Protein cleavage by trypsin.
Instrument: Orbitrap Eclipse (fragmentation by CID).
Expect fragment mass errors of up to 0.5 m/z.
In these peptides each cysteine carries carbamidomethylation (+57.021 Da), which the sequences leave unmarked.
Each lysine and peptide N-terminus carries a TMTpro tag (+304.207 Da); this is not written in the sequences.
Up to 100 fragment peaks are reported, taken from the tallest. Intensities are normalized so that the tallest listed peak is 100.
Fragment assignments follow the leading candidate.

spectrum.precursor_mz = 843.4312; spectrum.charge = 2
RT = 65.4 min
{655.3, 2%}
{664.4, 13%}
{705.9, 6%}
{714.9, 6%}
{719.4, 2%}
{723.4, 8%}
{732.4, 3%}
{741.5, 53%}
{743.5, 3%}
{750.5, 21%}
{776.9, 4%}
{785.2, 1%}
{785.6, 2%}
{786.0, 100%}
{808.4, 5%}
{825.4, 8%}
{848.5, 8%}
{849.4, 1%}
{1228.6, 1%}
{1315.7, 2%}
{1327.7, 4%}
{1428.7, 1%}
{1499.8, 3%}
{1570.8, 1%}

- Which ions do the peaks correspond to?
  741.5 -> y8, 719.4 -> b4, 848.5 -> b5, 1228.6 -> b9, 1327.7 -> b10, 664.4 -> b10^2, 1428.7 -> b11, 1499.8 -> b12, 750.5 -> b12^2, 1570.8 -> b13, 723.4 -> y8-18, 849.4 -> b5 13C

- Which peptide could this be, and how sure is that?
  GELDEPGPEVTAAP
Estimated confidence: 0.99